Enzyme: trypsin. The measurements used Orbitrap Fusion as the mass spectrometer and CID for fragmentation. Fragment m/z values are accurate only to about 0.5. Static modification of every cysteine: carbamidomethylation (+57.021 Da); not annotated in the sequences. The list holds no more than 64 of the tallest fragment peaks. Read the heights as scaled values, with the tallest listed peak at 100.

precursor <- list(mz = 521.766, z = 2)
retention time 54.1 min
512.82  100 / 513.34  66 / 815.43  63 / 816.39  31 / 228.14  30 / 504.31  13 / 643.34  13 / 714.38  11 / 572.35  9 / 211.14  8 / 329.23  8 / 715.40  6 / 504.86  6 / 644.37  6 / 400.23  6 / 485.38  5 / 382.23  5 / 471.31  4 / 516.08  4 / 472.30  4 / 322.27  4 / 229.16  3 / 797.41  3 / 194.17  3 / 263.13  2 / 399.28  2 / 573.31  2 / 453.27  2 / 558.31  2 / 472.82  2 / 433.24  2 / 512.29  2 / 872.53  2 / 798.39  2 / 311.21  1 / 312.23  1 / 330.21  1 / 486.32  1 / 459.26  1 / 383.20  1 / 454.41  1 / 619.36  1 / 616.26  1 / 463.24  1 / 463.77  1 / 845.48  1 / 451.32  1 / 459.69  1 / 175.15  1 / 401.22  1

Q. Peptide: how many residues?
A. Residues: 9.

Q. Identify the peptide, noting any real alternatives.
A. VQTAASYFR (0.99)

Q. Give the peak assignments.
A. 211.14 b2-NH3+, 228.14 b2+, 322.27 y2+, 329.23 b3+, 382.23 b4-H2O+, 399.28 y7-H2O++, 400.23 b4+, 401.22 b4+ isotope, 471.31 b5+, 485.38 y3+, 486.32 y3+ isotope, 512.82 p-H2O++, 572.35 y4+, 573.31 y4+ isotope, 643.34 y5+, 644.37 y5+ isotope, 714.38 y6+, 715.40 y6+ isotope, 797.41 y7-H2O+, 815.43 y7+, 816.39 y7+ isotope

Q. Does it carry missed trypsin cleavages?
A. No site was missed.

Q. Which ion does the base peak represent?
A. The peak at m/z 512.82 is assigned to p-H2O++, which represents the whole peptide after loss of water.

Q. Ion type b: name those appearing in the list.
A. b2, b3, b4 and b5.

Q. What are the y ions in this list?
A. y2, y3, y4, y5, y6 and y7.